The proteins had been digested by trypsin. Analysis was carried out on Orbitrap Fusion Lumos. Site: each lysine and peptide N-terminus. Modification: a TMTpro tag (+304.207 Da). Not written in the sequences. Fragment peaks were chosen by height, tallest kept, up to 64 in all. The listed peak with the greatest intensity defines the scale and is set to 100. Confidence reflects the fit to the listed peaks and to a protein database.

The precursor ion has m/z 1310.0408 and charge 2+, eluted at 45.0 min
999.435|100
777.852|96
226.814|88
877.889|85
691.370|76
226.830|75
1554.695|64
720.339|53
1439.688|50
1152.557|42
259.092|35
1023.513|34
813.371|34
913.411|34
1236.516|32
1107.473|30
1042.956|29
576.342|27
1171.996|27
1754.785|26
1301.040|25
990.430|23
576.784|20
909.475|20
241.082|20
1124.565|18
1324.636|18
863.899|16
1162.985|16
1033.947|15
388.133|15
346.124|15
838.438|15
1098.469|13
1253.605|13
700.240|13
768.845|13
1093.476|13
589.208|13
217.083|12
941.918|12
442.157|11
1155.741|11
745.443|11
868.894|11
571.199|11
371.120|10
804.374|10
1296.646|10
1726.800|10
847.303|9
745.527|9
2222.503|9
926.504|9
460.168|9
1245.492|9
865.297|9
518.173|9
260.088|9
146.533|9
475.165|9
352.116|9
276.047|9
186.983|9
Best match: RDDFANETADDAEAGDSEEEE - very strong
Modifications: only the fixed ones | Error: -1.2 ppm | Matched intensity: 70% | Cleavages seen: 19 of 20 | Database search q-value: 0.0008 | Measured neutral mass: 2618.067 Da | Order taken from the database: R1-D2
Peak assignments:
mz,ion
865.297,y8
576.342,b2
691.370,b3
838.438,b4
909.475,b5
1023.513,b6
1152.557,b7
1253.605,b8
1324.636,b9
720.339,b10^2
1554.695,b11
777.852,b11^2
813.371,b12^2
1754.785,b13
877.889,b13^2
913.411,b14^2
941.918,b15^2
999.435,b16^2
1042.956,b17^2
1107.473,b18^2
1171.996,b19^2
1236.516,b20^2
259.092,y2-18
388.133,y3-18
768.845,b11-18^2
868.894,b13-18^2
990.430,b16-18^2
1033.947,b17-18^2
1098.469,b18-18^2
1162.985,b19-18^2
1124.565,a7
1296.646,a9
1301.040,precursor-18^2
217.083,internal-SE
260.088,internal-GDS
346.124,internal-SEE
475.165,internal-SEEE